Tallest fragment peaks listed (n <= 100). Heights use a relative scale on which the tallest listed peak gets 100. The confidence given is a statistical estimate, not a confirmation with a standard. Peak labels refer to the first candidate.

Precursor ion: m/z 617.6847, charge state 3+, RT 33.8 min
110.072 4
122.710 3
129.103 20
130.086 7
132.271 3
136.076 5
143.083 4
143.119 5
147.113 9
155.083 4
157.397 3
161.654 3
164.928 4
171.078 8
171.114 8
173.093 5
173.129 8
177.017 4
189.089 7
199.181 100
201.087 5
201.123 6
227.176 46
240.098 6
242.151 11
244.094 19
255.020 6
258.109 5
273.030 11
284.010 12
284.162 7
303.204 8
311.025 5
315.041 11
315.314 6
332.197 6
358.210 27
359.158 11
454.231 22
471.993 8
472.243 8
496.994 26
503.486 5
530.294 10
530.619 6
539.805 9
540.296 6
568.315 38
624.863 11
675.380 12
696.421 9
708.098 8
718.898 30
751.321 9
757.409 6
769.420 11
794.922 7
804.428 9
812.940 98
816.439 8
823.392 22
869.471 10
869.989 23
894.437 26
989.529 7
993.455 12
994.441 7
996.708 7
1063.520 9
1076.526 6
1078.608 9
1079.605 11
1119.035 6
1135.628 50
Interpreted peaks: y(1) +K 147.113 | y(3) +GV 303.204 | y(6) +HQK 696.421 | y(10) 1078.608 | y(10)++ 539.805 | y(11) +G 1135.628 | y(11)++ 568.315 | y(12)++ +I 624.863 | y(13)++ +T 675.380 | y(14)++ +S 718.898 | y(15)++ +T 769.420 | y(16)++ +S 812.940 | y(17)++ +L 869.471 | b(2) +IL 227.176 | y(1)-H2O 129.103 | y(1)-NH3 130.086 | y(16)-NH3++ 804.428 | b(16)-NH3++ 794.922 | a(2) 199.181 | int(IG-CO) 143.119 | int(GP) 155.083 | int(ST-H2O) 171.078 | int(IG) 171.114 | int(LS-CO) 173.129 | int(ST) 189.089 | int(LS) 201.123 | immonium H 110.072 | y(10) 13C 1079.605
Assignment: ILSTSTIGPEGVHQKGVK
Assignment confidence: 99%
PTMs: none
Monoisotopic mass: 1850.0262 Da
Precursor error: +3.3 ppm
Measured neutral mass: 1850.032 Da

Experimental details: This sample is of Homo sapiens origin. The experiment used HCD for fragmentation.